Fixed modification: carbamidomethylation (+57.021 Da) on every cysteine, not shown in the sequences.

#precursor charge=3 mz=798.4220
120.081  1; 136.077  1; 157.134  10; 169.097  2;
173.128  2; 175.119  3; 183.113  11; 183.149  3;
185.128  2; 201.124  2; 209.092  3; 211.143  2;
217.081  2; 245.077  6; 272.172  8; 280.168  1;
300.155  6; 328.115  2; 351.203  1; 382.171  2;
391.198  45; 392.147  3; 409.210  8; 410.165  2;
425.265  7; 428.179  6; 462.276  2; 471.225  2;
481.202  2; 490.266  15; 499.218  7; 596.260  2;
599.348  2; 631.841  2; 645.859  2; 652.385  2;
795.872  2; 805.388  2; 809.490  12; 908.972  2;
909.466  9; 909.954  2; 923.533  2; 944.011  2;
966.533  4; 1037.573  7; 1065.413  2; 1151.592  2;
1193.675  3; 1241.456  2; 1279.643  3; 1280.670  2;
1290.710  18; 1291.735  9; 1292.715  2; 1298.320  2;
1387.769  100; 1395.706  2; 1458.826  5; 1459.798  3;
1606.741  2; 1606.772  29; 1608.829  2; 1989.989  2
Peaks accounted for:
y1 +R 175.119
y2 +P 272.172
y5 +EVV 599.348
y7 +PL 809.490
y8 +N 923.533
y9 +N 1037.573
y11 +GV 1193.675
y12 +P 1290.710
y12(2+) 645.859
y13 +P 1387.769
b2 +[Gln->pyro-Glu]-QP 209.092
b4 +VT 409.210
b4-H2O 391.198
b5-H2O 490.266
a3 280.168
internal PA 169.097
internal VT-CO 173.128
internal VT-H2O 183.113
internal PL-CO 183.149
internal VT 201.124
internal PL 211.143
internal PPGV 351.203
internal PASGD 428.179
internal PASGDA 499.218
Peptide: [Gln->pyro-Glu]-QPVTVPASGDAPPGVNNPLEVVPR (prob. 0.99)
Molecular formula: C106H169N29O34
Theoretical neutral mass: 2392.2387 Da
Precursor mass error: +2.3 ppm
Bonds covered: 11 of 23
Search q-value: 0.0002
Measured neutral mass: 2392.244 Da
Residues the ladder does not order: Q1-P2, V3-T4, V5-A11, G14-V15, P18-L19, E20-V22

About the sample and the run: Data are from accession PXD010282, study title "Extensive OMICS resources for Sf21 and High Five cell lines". The study's record names Spodoptera frugiperda and Trichoplusia ni. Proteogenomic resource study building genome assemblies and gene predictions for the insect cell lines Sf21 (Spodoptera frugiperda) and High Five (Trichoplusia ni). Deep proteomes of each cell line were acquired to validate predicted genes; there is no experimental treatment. Sample details: strain: High Five; material: cells; extract: tryptic peptides, high pH reversed-phase prefractionated; method: MaxQuant Andromeda peak list, HCD FTMS. Proteins were cut into peptides with trypsin. Processing: isotope clusters collapsed and converted to charge 1; other peaks left as measured.